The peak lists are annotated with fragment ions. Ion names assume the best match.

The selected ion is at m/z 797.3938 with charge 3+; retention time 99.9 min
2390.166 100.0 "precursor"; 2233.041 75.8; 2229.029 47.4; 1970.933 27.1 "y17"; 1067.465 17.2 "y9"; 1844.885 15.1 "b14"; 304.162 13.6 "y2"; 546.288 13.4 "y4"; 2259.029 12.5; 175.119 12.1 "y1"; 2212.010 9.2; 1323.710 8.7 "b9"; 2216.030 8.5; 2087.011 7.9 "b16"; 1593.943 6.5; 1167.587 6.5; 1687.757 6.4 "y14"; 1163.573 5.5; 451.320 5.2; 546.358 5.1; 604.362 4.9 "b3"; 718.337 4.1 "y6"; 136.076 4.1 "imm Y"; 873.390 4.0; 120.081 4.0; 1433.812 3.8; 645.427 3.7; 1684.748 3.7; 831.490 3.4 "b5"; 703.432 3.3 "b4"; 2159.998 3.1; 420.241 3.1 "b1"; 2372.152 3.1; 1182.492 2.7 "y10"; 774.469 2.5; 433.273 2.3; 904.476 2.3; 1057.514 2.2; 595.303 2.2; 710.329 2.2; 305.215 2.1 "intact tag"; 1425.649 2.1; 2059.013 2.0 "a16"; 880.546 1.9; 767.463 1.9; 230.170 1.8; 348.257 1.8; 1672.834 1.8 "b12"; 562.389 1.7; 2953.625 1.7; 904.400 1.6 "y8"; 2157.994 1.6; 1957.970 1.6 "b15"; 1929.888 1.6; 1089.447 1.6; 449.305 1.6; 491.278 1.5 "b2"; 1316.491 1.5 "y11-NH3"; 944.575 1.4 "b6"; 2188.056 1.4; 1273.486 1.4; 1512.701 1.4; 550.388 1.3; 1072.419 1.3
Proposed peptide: (+304.21)-DALVQLIEDYGEGDIEER with a sodium ion in place of a proton (+21.982 Da); the site is not settled (confidence 0.90)
Protein's organism: Rattus norvegicus

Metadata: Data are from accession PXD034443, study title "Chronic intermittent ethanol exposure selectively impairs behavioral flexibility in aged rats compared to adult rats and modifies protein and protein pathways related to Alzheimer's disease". Sample species: Rattus norvegicus. Sample conditions: material: hippocampus; time: aged (70 weeks old at start); tmt mix: ethanol gavage and water gavage rats; fraction: 13. Protein cleavage by trypsin. Spectrometer: Q Exactive HF.